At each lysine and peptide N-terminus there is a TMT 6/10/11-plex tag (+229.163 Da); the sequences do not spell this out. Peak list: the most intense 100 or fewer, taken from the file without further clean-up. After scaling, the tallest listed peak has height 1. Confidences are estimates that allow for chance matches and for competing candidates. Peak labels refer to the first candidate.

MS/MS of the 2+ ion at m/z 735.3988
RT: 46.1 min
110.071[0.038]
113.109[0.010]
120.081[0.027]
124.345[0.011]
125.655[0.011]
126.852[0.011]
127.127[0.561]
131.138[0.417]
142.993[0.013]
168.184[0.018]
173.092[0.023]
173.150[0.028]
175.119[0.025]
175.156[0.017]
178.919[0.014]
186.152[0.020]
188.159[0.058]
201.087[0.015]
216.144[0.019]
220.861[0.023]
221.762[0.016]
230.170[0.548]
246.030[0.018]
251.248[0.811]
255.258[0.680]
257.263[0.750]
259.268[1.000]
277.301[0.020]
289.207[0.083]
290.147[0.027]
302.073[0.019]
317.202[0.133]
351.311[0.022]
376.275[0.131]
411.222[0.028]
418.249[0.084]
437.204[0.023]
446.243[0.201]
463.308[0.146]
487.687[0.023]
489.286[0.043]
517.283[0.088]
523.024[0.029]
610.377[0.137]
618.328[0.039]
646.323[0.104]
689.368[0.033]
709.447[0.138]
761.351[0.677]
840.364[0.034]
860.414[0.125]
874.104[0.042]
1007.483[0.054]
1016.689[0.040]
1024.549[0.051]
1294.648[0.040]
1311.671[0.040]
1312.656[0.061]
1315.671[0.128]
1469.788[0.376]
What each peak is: 376.275 is y1 +K, 463.308 is y2 +S, 610.377 is y3 +F, 709.447 is y4 +V, 1024.549 is y7 +AED, 317.202 is b1 +S, 446.243 is b2 +E, 517.283 is b3 +A, 646.323 is b4 +E, 761.351 is b5 +D, 860.414 is b6 +V, 1007.483 is b7 +F, 289.207 is a1, 418.249 is a2, 489.286 is a3, 618.328 is a4, 1469.788 is precursor, 120.081 is imm F, 230.170 is intact tag, 127.127 is reporter ion, 131.138 is reporter ion
Call: SEAEDVFSK
P(correct): 0.99
Could also be: none in contention
Chemical formula: C59[13C]8H106N12[15N]2O22
Mass error: +1.0 ppm
Intensity explained: 50%
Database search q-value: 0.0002
Precursor neutral mass: 1468.783 Da

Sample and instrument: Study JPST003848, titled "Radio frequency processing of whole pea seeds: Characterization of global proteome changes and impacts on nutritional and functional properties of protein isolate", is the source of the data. The sample comes from Lathyrus oleraceus subsp. oleraceus. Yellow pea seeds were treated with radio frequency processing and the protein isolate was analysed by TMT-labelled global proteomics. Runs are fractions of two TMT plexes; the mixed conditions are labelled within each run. Sample details: material: seed protein isolate. Proteolysis: trypsin. Tandem mass spectra were obtained on Q Exactive.